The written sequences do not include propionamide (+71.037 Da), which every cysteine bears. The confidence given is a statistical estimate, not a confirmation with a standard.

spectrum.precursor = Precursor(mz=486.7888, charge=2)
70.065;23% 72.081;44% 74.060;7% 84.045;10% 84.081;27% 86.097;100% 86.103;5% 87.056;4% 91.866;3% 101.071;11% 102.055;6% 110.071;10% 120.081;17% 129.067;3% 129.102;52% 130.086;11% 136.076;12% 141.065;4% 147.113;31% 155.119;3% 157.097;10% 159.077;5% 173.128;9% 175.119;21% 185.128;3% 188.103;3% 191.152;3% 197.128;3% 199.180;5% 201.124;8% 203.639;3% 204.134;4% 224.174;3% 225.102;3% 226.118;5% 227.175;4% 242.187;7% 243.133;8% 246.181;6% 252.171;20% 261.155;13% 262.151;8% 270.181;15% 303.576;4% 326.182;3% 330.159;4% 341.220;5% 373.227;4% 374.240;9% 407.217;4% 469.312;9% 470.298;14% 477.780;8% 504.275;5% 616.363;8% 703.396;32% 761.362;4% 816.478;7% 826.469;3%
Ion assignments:
84.045 imm(E-H2O)
84.081 imm(K-NH3)
86.097 imm(L/I)
102.055 imm(E)
129.102 a1+
130.086 y1-NH3+
147.113 y1+
157.097 b1+
173.128 internal LS-CO
201.124 internal LS
204.134 y2+
242.187 a2+
243.133 internal LE
252.171 b2-H2O+
261.155 y3+
270.181 b2+
374.240 y4+
470.298 b4+
477.780 parent-H2O++
616.363 y6+
703.396 y7+
816.478 y8+
826.469 b8+
Shortlist:
- [Formyl]-KLSLELGGK	0.85
Modified residues: formylation on the N-terminus
Precursor error: -2.2 ppm
Cleavages seen: 8 of 8
Species: Bos taurus
Residues whose order the peaks leave open: none

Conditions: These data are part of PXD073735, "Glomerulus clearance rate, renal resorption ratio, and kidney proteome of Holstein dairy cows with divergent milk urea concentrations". The sample was prepared from Bos taurus. The proteins underwent trypsin digestion. Instrument | Q Exactive HF.